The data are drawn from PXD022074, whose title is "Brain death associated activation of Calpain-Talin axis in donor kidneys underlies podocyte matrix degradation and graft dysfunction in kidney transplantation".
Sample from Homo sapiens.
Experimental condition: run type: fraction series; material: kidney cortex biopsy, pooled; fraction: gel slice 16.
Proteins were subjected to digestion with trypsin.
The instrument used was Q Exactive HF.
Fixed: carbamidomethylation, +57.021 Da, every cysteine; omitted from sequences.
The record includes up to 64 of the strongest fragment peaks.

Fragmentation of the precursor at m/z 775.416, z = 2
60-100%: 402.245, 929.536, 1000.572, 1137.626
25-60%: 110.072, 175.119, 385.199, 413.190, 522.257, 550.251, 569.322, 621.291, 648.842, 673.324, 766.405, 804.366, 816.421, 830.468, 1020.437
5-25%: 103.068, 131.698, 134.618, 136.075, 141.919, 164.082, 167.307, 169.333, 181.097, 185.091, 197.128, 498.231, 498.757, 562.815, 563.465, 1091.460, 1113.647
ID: AFGHHAVSLLDGGLR
Confidence: fairly high
Runners-up: none
Modifications: none
Calculated monoisotopic mass: 1548.8161 Da
Explained intensity: 60%
Bond coverage: 6 of 14
Source protein: 3-mercaptopyruvate sulfurtransferase (MPST, P25325)
Position in protein: 119-133
Organism: Homo sapiens
Neutral mass: 1548.817 Da
Marked peaks: 175.119 [y1]; 402.245 [y4]; 830.468 [y8]; 929.536 [y9]; 1000.572 [y10]; 1137.626 [y11]; 569.322 [y11^2]; 413.190 [b4]; 550.251 [b5]; 621.291 [b6]; 385.199 [a4]; 522.257 [a5]; 766.405 [prec-H2O^2]; 110.072 [H immonium]